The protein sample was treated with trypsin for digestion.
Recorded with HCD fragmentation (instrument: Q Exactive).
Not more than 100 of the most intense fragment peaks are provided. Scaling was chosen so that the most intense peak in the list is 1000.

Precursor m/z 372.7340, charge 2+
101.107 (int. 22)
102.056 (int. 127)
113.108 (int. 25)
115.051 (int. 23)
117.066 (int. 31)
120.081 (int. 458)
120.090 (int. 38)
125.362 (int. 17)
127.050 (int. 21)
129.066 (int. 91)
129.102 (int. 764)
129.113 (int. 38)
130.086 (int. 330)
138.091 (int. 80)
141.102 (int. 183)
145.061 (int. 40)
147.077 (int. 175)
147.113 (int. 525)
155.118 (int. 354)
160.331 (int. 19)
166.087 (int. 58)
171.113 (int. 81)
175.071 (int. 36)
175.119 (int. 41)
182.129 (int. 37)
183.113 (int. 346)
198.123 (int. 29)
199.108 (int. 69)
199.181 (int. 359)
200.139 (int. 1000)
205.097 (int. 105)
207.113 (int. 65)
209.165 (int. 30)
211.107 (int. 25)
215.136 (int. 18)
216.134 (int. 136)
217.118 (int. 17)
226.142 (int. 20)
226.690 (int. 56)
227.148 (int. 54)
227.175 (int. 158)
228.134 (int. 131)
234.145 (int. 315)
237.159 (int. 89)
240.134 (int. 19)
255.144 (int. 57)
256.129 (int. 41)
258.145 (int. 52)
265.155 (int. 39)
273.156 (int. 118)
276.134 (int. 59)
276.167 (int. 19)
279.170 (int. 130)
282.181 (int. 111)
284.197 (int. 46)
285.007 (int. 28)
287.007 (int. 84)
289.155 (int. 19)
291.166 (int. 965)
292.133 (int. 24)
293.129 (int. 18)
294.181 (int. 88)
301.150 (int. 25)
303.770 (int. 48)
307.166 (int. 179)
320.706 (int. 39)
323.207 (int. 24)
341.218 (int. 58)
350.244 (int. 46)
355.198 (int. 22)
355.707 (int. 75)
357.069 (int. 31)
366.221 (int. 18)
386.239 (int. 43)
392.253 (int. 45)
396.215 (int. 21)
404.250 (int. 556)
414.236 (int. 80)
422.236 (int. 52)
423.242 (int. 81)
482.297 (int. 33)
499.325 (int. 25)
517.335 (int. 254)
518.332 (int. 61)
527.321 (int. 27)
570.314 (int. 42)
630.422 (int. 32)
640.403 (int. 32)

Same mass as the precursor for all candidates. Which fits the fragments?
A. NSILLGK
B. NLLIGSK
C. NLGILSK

Best fit: B

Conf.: 99%
Peak labels:
| m/z | ion |
|---|---|
| 101.107 | immonium K |
| 117.066 | int GS-CO |
| 127.050 | int GS-H2O |
| 129.102 | y1-H2O |
| 130.086 | y1-NH3 |
| 145.061 | int GS |
| 147.113 | y1 |
| 171.113 | int IG |
| 199.181 | int LL-CO |
| 200.139 | a2 |
| 211.107 | b2-NH3 |
| 216.134 | y2-H2O |
| 217.118 | y2-NH3 |
| 227.175 | int LL |
| 228.134 | b2 |
| 234.145 | y2 |
| 240.134 | int IGS-H2O |
| 258.145 | int IGS |
| 273.156 | y3-H2O |
| 284.197 | int LIG |
| 291.166 | y3 |
| 323.207 | b3-H2O |
| 341.218 | b3 |
| 386.239 | y4-H2O |
| 404.250 | y4 |
| 499.325 | y5-H2O |
| 517.335 | y5 |
| 630.422 | y6 |